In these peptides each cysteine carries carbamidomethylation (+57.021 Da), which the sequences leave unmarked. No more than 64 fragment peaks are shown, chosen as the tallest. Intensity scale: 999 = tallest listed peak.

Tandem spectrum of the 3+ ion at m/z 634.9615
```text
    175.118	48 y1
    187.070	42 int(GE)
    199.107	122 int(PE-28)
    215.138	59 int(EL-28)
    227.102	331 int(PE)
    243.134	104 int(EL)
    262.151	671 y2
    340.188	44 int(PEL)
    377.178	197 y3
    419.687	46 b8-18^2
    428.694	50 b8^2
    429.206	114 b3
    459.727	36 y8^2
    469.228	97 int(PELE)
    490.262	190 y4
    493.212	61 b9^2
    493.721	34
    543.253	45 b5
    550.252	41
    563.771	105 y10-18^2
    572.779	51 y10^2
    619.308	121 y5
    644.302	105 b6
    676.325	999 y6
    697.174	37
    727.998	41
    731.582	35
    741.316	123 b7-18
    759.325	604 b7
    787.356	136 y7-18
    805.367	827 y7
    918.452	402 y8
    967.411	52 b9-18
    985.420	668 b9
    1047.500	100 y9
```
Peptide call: K[GG]GEGGTDPELEGELDSR
Reliability: 0.99
Calculated monoisotopic mass: 1901.8603 Da
Error: +1.3 ppm
Matched intensity: 97%
Bond coverage: 13 of 16
Source protein: Anaphase-promoting complex subunit 2 (Anapc2, Q8BZQ7)
Location: 205-221

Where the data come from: This sample is of Mus musculus origin. Recorded for this sample: material: macrophages; treatment: vehicle (PBS); extract: K-ε-GG ubiquitin remnant peptide enrichment. Enzymatic digestion was performed using trypsin. Which instrument and fragmentation? Q Exactive and HCD.